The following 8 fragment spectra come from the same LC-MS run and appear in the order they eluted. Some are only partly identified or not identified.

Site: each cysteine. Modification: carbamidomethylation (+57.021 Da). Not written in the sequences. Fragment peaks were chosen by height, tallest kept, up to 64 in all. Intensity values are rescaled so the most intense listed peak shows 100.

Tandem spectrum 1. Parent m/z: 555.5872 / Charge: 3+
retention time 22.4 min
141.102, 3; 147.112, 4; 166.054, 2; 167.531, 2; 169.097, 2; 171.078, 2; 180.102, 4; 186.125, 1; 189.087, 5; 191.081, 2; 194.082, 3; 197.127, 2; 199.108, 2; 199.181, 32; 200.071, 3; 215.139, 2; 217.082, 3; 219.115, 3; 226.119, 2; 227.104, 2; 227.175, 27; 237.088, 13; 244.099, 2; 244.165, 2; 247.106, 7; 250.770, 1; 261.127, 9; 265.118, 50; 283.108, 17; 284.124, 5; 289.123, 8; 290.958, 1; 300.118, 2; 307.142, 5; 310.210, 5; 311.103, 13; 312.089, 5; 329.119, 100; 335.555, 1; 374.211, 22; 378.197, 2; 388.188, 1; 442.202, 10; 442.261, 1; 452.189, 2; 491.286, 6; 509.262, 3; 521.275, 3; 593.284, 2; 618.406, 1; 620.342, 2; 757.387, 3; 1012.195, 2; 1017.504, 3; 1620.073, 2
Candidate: SEM[Oxidation]PADPYHVTICK at M+1
ID confidence: 0.85
Molecular formula: C71H110N18O24S2
Organism: Homo sapiens
Order taken from the database: S1-E2, M3-D6, P7-H9, T11-I12
Peaks accounted for:
147.112,y1
307.142,y2
521.275,y4
620.342,y5
1017.504,y8
509.262,y8(2+)
217.082,b2
593.284,y10-H2O(2+)
300.118,b3-CH4SO
189.087,a2

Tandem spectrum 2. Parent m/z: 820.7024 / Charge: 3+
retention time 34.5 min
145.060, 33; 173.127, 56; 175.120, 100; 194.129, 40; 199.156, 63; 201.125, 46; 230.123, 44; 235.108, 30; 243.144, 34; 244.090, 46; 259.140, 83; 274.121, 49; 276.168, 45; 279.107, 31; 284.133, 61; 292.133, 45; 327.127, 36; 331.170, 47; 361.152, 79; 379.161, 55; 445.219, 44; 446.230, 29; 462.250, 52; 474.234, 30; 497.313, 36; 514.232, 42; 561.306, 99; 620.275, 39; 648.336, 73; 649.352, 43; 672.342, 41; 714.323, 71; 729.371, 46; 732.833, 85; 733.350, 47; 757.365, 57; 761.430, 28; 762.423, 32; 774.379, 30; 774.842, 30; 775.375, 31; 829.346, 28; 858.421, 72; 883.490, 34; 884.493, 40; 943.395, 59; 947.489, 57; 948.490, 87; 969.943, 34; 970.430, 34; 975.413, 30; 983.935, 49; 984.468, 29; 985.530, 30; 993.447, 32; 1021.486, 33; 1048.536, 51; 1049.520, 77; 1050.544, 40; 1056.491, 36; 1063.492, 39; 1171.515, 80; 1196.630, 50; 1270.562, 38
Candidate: unknown

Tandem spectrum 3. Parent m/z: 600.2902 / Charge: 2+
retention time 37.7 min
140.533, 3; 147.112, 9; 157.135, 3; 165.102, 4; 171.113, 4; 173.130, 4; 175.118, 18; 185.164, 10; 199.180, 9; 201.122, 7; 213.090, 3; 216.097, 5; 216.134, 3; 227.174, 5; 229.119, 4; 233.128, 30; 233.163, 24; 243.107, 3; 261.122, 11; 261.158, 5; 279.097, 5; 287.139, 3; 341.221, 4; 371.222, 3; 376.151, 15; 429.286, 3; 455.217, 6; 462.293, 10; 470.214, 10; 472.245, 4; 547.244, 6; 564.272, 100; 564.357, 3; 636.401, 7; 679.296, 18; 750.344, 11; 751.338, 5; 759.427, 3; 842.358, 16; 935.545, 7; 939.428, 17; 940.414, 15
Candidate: LFPYDPYER
ID confidence: 0.99
Molecular formula: C58H78N12O16
Organism: Homo sapiens
Order taken from the database: L1-F2, P6-E8
Peaks accounted for:
175.118,y1
564.272,y4
679.296,y5
842.358,y6
939.428,y7
470.214,y7(2+)
261.158,b2
287.139,y2-NH3
547.244,y4-NH3
233.163,a2
233.128,internal-PY-CO
261.122,internal-PY
279.097,internal-YD
376.151,internal-PYD

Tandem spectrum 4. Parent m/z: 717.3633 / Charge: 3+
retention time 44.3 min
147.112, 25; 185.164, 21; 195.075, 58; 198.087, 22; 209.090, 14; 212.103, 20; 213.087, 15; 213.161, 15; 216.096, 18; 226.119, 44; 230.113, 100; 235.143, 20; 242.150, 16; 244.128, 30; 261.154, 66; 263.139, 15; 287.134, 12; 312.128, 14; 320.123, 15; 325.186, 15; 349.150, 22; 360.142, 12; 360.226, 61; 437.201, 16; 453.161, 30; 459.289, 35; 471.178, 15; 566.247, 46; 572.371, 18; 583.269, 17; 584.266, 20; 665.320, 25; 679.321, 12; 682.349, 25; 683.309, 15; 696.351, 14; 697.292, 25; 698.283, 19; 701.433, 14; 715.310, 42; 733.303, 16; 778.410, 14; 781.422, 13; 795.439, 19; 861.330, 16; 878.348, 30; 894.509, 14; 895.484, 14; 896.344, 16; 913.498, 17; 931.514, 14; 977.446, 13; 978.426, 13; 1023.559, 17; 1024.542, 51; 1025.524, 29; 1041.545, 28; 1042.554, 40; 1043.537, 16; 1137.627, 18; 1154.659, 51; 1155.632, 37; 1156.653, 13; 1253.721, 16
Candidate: TQGGSQSSYVLQ[Ammonia-loss]TEELVVNK
ID confidence: 0.75
Peaks accounted for:
147.112,y1
261.154,y2
360.226,y3
459.289,y4
572.371,y5
931.514,y8
1042.554,y9
1155.632,y10
230.113,b2
287.134,b3
733.303,b8
244.128,y2-NH3
913.498,y8-H2O
1024.542,y9-H2O
1025.524,y9-NH3
1137.627,y10-H2O
212.103,b2-H2O
213.087,b2-NH3
715.310,b8-H2O
878.348,b9-H2O
977.446,b10-H2O
978.426,b10-NH3
185.164,internal-VL-CO
198.087,internal-SQ-H2O
213.161,internal-VL
216.096,internal-SQ
235.143,internal-YV-CO
263.139,internal-YV
360.142,internal-TEE
437.201,internal-SSYV

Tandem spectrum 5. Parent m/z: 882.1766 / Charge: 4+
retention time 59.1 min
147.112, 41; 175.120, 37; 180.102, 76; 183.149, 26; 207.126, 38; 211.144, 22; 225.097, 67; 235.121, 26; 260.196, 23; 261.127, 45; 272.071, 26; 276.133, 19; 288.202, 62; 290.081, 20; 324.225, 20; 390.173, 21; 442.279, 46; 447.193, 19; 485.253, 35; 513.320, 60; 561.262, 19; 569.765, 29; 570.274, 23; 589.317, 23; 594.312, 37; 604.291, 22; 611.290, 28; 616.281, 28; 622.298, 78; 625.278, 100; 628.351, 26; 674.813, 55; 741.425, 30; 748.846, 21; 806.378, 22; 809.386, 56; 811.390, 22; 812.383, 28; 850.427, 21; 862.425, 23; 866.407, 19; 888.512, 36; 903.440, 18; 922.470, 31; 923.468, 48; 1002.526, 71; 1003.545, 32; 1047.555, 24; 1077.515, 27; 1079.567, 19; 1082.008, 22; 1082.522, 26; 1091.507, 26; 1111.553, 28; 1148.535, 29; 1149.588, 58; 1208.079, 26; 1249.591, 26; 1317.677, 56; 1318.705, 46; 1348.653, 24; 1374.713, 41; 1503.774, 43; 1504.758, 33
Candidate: HSLFHPEDTGQVFQVSHSFPHPLYDM[Dioxidation]SLLK
ID confidence: 0.35
Peaks accounted for:
147.112,y1
260.196,y2
1111.553,y9
225.097,b2
485.253,b4
622.298,b5
561.262,b10(2+)
625.278,b11(2+)
1348.653,b12
674.813,b12(2+)
812.383,b14(2+)
1208.079,b21(2+)
850.427,y14-NH3(2+)
604.291,b5-H2O
616.281,b11-H2O(2+)
1082.008,b19-H2O(2+)
594.312,a5

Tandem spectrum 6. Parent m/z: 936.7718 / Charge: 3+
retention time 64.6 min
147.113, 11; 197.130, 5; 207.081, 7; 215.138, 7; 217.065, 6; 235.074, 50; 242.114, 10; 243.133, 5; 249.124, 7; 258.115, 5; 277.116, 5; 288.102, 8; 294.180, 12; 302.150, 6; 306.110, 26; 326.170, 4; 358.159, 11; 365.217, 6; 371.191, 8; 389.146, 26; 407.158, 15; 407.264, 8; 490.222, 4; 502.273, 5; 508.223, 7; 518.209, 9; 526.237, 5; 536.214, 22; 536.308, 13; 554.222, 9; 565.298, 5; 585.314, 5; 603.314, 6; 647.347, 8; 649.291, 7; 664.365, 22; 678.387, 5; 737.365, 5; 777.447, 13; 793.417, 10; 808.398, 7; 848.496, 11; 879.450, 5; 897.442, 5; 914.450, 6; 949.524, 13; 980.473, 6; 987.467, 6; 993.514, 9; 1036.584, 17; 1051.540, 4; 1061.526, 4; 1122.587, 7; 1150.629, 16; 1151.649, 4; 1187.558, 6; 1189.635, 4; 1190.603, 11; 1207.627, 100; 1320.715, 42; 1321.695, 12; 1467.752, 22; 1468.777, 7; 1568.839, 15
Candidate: LTEMAASSQGNFEGNFESLDLAEFAK at M+2
ID confidence: 0.80
Peaks accounted for:
147.113,y1
365.217,y3
565.298,y5
678.387,y6
793.417,y7
993.514,y9
1122.587,y10
215.138,b2
197.130,b2-H2O
326.170,b3-H2O

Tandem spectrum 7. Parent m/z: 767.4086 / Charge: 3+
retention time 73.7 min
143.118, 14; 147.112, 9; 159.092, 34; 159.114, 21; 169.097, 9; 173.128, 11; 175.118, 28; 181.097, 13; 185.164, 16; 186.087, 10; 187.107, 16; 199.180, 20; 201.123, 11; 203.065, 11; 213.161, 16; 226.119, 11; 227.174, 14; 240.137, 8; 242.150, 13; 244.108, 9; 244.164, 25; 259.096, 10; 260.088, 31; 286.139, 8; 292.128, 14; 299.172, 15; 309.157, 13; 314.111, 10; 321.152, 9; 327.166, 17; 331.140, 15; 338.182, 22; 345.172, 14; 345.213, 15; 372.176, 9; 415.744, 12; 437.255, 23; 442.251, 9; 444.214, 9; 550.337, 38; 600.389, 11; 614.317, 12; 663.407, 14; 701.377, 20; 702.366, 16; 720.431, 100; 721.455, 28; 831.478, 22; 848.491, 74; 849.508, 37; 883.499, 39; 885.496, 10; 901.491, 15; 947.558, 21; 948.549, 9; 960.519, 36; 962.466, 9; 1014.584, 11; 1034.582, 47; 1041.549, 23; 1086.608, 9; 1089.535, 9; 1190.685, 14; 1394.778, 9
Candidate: SDGIAGLYQGFGVSVQGIIVYR at M+1
ID confidence: 0.99
Molecular formula: C105H163N27O31
Organism: Homo sapiens
Order taken from the database: S1-D2, I4-A5, G6-L7, Y8-Q9, G12-V13
Peaks accounted for:
175.118,y1
338.182,y2
437.255,y3
550.337,y4
663.407,y5
720.431,y6
848.491,y7
947.558,y8
1034.582,y9
1190.685,y11
1394.778,y13
203.065,b2
260.088,b3
444.214,b5
614.317,b7
962.466,b10
321.152,y2-NH3
831.478,y7-NH3
159.114,internal-VS-CO
169.097,internal-VS-H2O
185.164,internal-IV-CO
186.087,internal-QG
187.107,internal-VS
199.180,internal-II-CO
213.161,internal-IV
227.174,internal-II
242.150,internal-GIA
286.139,internal-DGI
292.128,internal-YQ
299.172,internal-QGI

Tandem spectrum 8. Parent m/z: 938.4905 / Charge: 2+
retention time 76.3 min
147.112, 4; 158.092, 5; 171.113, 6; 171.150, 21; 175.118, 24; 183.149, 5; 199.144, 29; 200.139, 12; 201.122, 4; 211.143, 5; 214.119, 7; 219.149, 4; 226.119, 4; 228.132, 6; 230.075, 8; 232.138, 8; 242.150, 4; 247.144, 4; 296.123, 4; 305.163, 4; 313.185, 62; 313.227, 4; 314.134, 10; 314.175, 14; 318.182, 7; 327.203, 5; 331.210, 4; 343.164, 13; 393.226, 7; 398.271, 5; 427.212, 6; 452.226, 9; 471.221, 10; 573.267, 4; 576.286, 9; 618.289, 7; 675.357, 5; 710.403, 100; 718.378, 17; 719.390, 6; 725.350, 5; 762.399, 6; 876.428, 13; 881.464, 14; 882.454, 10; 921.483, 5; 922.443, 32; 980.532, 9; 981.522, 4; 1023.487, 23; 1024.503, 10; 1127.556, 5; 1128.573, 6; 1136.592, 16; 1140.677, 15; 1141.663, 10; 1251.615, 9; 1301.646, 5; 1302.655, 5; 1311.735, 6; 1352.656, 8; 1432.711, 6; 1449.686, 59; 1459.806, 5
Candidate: VVNLPTDLFNSVMNVGR at M+1
ID confidence: 0.85
Molecular formula: C82H135N23O25S
Order taken from the database: M13-N14
Peaks accounted for:
175.118,y1
232.138,y2
331.210,y3
576.286,y5
675.357,y6
762.399,y7
876.428,y8
1023.487,y9
1136.592,y10
1251.615,y11
1352.656,y12
1449.686,y13
725.350,y13(2+)
199.144,b2
313.185,b3
158.092,y1-NH3
314.175,y3-NH3
1432.711,y13-NH3
981.522,b9-H2O
171.150,a2
296.123,internal-PTD-H2O
314.134,internal-PTD
327.203,internal-VNL

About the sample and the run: This one is from Homo sapiens. The study compares the proteome of whole ejaculate with the proteomes of seminal plasma and spermatozoa separated from the same ejaculate. The aim is to judge whether ejaculate can serve as a simple specimen for protein markers of male fertility. Semen came from three healthy normozoospermic fertile donors; each fraction was measured by label-free shotgun proteomics with technical replicate injections. Conditions of this sample: material: spermatozoa; clinical group: healthy normozoospermic fertile. Peptides were produced with trypsin as the protease. These spectra were measured on Q Exactive HF.